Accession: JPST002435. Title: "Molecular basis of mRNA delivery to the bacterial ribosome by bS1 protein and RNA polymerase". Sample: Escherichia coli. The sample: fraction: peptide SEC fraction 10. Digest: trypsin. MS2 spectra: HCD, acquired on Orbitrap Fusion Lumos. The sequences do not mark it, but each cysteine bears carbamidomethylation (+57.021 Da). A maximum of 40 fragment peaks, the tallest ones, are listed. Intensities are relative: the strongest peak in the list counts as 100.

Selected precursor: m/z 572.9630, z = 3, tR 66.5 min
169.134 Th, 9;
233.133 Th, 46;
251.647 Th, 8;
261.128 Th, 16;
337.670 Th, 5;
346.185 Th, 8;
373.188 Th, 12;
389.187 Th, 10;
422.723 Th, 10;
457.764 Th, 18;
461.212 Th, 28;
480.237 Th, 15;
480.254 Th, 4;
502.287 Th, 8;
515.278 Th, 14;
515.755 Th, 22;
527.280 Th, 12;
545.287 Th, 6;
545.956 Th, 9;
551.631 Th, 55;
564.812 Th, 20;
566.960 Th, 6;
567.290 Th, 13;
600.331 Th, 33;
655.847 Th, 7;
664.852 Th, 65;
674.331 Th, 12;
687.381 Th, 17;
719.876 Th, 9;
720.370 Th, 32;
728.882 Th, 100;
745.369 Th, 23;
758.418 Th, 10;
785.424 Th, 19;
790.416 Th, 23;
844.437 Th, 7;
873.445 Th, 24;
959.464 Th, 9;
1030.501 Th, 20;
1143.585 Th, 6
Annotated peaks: none made
Likeliest peptide: unknown